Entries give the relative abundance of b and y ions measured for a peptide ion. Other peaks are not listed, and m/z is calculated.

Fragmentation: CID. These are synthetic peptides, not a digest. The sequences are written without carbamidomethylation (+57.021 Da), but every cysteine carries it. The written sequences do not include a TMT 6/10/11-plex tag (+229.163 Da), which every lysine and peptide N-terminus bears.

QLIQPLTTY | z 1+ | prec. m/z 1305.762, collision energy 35
471.313  19 b2+, 584.397  34 b3+, 594.313  4 y5+
712.456  100 b4+, 722.372  2 y6+, 809.508  4 b5+
922.592  27 b6+, 1023.640  27 b7+, 1124.688  20 b8+

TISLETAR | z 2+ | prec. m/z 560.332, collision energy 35
175.119  26 y1+, 246.156  4 y2+, 331.218  26 b1+
347.204  62 y3+, 444.302  19 b2+, 476.246  6 y4+
531.334  24 b3+, 589.330  7 y5+, 644.418  31 b4+
676.362  31 y6+, 773.461  100 b5+, 789.446  35 y7+
874.508  30 b6+, 945.545  34 b7+

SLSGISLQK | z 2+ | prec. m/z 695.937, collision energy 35
317.202  34 b1+, 376.276  53 y1+, 430.286  41 b2+
504.334  49 y2+, 517.318  41 b3+, 574.340  61 b4+
617.418  44 y3+, 704.450  100 y4+, 774.456  47 b6+
817.534  24 y5+, 874.556  74 y6+, 887.540  25 b7+
961.588  98 y7+, 1015.599  56 b8+, 1074.672  49 y8+

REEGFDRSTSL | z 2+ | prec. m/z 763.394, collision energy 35
386.271  14 b1+, 482.240  20 b6++, 515.314  13 b2+
560.291  9 b7++, 563.315  91 y5+, 603.807  3 b8++
644.357  30 b3+, 654.331  5 b9++, 678.342  3 y6+
697.847  23 b10++, 701.378  2 b4+, 825.410  1 y7+
848.446  4 b5+, 882.432  35 y8+, 963.473  100 b6+
1011.474  12 y9+, 1140.517  12 y10+

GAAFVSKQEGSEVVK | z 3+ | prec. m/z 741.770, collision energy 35
287.192  7 b1+, 358.229  14 b2+, 376.276  40 y1+
429.266  18 b3+, 475.344  30 y2+, 560.350  21 b7++
574.413  30 y3+, 576.334  28 b4+, 624.379  32 b8++
675.403  56 b5+, 688.901  100 b9++, 703.455  14 y4+
717.411  14 b10++, 731.438  12 y9++, 760.927  12 b11++
762.435  9 b6+, 774.953  26 y10++, 790.487  11 y5+
824.488  12 y11++, 825.449  68 b12++, 847.509  56 y6+
874.983  42 b13++, 898.022  35 y12++, 924.517  67 b14++
933.540  23 y13++, 969.059  16 y14++, 976.551  18 y7+
1104.610  11 y8+, 1119.693  2 b7+, 1376.794  4 b9+
1748.958  2 b13+

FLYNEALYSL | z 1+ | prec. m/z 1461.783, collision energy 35
490.323  5 b2+, 653.386  8 b3+, 767.429  12 b4+
896.472  37 b5+, 967.509  63 b6+, 1080.593  100 b7+
1243.656  97 b8+, 1330.688  38 b9+

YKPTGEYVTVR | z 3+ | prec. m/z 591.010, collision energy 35
175.119  21 y1+, 188.121  2 y3++, 274.187  4 y2+
375.235  8 y3+, 375.749  62 b2++, 393.234  17 b1+
412.219  4 y7++, 424.276  2 b3++, 462.743  6 y8++
474.303  21 y4+, 503.310  15 b5++, 511.269  8 y9++
567.832  100 b6++, 637.367  33 y5+, 649.363  90 b7++
689.898  58 y10++, 698.897  88 b8++, 749.421  87 b9++
750.491  17 b2+, 766.409  6 y6+, 798.956  46 b10++
823.431  13 y7+, 847.544  2 b3+, 924.479  6 y8+
1005.613  4 b5+, 1021.531  50 y9+

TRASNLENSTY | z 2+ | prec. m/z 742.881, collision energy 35
283.129  7 y2+, 331.218  4 b1+, 380.219  7 b5++
436.761  9 b6++, 484.204  2 y4+, 487.319  12 b2+
501.283  61 b7++, 558.356  64 b3+, 577.775  2 y10++
601.820  77 b9++, 613.246  3 y5+, 645.388  6 b4+
652.344  100 b10++, 726.330  2 y6+, 759.431  9 b5+
872.515  14 b6+, 1001.558  39 b7+, 1115.601  21 b8+
1154.544  4 y10+, 1202.633  13 b9+, 1303.680  3 b10+

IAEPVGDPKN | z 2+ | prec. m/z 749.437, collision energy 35
343.254  10 b1+, 414.291  9 b2+, 543.334  37 b3+
587.371  92 y3+, 640.387  2 b4+, 683.411  13 b9++
702.398  1 y4+, 739.455  3 b5+, 759.420  2 y5+
796.477  2 b6+, 911.504  100 b7+, 955.541  20 y7+
1084.584  2 y8+, 1155.621  5 y9+

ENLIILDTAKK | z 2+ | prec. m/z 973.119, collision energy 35
359.213  8 b1+, 376.276  14 y1+, 473.256  16 b2+
567.368  3 y6++, 586.340  41 b3+, 623.910  5 y7++
680.452  3 y8++, 699.424  53 b4+, 733.534  14 y2+
785.484  8 b10++, 794.016  18 y10++, 804.571  10 y3+
812.508  39 b5+, 905.618  100 y4+, 925.592  23 b6+
1020.645  32 y5+, 1040.619  80 b7+, 1133.729  40 y6+
1141.667  7 b8+, 1212.704  4 b9+, 1246.813  66 y7+
1359.898  20 y8+, 1472.982  4 y9+, 1569.962  10 b10+
1587.025  10 y10+

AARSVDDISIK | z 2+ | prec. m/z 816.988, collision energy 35
301.207  2 b1+, 372.244  1 b2+, 376.276  22 y1+
472.754  4 b7++, 489.360  10 y2+, 528.346  5 b3+
529.296  2 b8++, 572.812  2 b9++, 576.392  14 y3+
615.378  3 b4+, 631.369  2 y9++, 666.888  2 y10++
689.476  100 y4+, 714.446  2 b5+, 804.503  62 y5+
829.473  85 b6+, 919.530  3 y6+, 944.500  95 b7+
1018.598  3 y7+, 1057.584  5 b8+, 1105.630  8 y8+
1144.616  5 b9+, 1257.700  13 b10+, 1332.768  1 y10+

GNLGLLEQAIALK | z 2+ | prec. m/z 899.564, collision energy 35
287.192  3 b1+, 376.276  62 y1+, 401.235  28 b2+
489.360  57 y2+, 514.319  31 b3+, 560.397  100 y3+
571.340  45 b4+, 673.481  42 y4+, 684.424  82 b5+
744.518  44 y5+, 797.508  75 b6+, 872.577  60 y6+
926.551  67 b7+, 1001.619  63 y7+, 1054.609  47 b8+
1114.703  59 y8+, 1125.646  65 b9+, 1227.787  17 y9+
1238.731  81 b10+, 1284.809  56 y10+, 1309.768  68 b11+
1397.893  15 y11+, 1422.852  54 b12+, 1511.936  7 y12+

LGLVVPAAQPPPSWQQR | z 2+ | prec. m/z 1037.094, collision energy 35
343.254  5 b1+, 400.276  13 b2+, 513.360  32 b3+
562.286  11 y9++, 612.428  56 b4+, 711.497  67 b5+
731.383  1 y13++, 801.400  3 y6+, 808.549  3 b6+
879.586  8 b7+, 898.453  7 y7+, 950.624  11 b8+
995.506  73 y8+, 1078.682  31 b9+, 1123.564  8 y9+
1175.735  1 b10+, 1194.601  6 y10+, 1265.639  4 y11+
1362.691  100 y12+, 1461.760  22 y13+, 1560.828  8 y14+
1730.934  5 y16+

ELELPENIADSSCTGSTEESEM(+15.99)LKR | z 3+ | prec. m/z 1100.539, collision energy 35
359.213  10 b1+, 472.297  30 b2+, 601.339  80 b3+
714.424  100 b4+, 940.519  20 b6+, 973.953  100 y15++
1031.467  10 y16++, 1054.562  10 b7+, 1066.985  20 y17++
1167.646  20 b8+, 1180.549  10 y19++, 1238.683  10 b9+
1293.597  70 y21++, 1350.139  10 y22++, 1353.710  60 b10+
1414.660  10 y23++, 1440.742  10 b11+, 1563.249  20 b24++